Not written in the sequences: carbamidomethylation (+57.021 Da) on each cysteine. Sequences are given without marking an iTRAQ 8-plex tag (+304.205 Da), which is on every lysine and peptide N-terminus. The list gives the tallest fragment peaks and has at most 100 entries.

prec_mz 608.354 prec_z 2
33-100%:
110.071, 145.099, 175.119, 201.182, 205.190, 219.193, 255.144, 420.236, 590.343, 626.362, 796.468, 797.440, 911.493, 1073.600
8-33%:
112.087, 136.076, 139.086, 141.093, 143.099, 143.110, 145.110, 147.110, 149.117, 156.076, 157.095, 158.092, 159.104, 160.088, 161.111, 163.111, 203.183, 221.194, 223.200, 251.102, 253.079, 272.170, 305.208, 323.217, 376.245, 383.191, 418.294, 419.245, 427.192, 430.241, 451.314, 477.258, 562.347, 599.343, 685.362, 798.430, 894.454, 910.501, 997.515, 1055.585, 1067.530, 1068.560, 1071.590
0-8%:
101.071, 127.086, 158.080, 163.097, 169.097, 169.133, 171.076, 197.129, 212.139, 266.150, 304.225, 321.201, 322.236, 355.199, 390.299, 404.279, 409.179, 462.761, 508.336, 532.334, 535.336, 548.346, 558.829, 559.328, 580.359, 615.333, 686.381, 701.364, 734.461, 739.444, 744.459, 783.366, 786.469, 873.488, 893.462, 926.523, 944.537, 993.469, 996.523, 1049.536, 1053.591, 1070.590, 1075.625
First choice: DGLPVSAPR
Match probability: 0.99
Other contenders: none found
Modified residues: only the fixed ones
Molecular formula: C46[13C]7H90N15[15N]O16
Theoretical neutral mass: 1214.6926 Da
Bond coverage: 7 of 8
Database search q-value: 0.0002
Protein match: Putative nucleolar transcription factor 1 (C7M84_005157, A0A423TII9)
Precursor neutral mass: 1214.693 Da
Order not fixed by the main ion series: P4-V5
Fragment annotation: y1 (175.119), y2 (272.170), y4 (430.241), y6 (626.362), y7 (739.444), y8 (796.468), b1 (420.236), b2 (477.258), b3 (590.343), b5 (786.469), b6 (873.488), b7 (944.537), y1-NH3 (158.092), y2-NH3 (255.144), b7-H2O (926.523), a3 (562.347), precursor-H2O²⁺ (599.343), internal PVSA (355.199), Imm-R-NH3 (112.087)

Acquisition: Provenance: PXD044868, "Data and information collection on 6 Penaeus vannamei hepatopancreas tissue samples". The sample was prepared from Penaeus vannamei. Proteins were digested with trypsin. MS/MS acquired on Q Exactive HF.